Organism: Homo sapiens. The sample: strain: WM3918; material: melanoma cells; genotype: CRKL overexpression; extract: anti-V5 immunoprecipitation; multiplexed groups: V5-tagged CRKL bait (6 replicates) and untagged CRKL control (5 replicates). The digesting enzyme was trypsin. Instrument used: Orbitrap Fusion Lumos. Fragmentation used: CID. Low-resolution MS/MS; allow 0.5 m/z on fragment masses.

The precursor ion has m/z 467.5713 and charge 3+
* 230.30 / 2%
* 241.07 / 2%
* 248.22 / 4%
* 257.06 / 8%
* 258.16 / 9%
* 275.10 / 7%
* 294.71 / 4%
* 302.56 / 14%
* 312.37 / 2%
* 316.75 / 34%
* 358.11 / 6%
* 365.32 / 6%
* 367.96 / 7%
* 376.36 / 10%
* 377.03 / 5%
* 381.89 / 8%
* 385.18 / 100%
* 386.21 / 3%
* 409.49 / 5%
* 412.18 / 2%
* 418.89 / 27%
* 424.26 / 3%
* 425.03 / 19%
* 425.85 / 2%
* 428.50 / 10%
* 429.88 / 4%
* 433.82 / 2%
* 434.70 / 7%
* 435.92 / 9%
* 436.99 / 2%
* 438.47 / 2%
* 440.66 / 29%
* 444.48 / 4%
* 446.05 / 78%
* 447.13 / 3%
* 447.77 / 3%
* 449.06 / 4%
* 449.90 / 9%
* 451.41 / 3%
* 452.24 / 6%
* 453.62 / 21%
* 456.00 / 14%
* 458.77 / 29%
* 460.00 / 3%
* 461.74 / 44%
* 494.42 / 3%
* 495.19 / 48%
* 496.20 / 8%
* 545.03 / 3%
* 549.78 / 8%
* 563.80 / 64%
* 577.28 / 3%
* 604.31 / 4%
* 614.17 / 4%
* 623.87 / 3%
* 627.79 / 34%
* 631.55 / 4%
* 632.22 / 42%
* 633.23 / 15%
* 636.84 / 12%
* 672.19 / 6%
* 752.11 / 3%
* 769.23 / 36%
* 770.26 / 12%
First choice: [+229.1629]-QHHPPYHQQ - 99%
Modified residues: a TMT 6/10/11-plex tag on the N-terminus | Theoretical neutral mass: 1399.6948 Da | Error: -2.0 ppm | Explained intensity: 58% | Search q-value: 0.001 | Measured neutral mass: 1399.692 Da | Specificity: one end was not made by the enzyme
Fragment annotation: {"385.18": "y_6++", "563.80": "b_7++", "495.19": "b_2 or b_6++", "461.74": "precursor-H2O+++", "632.22": "b_3", "769.23": "y_6", "627.79": "b_8++", "316.75": "b_3++", "418.89": "b_8+++", "453.62": "y_7++", "633.23": "b_3 M+1", "770.26": "y_6 M+1", "376.36": "b_7+++ or y_6-H2O++", "275.10": "y_2", "358.11": "b_1", "672.19": "y_5", "604.31": "a_3", "412.18": "y_3"}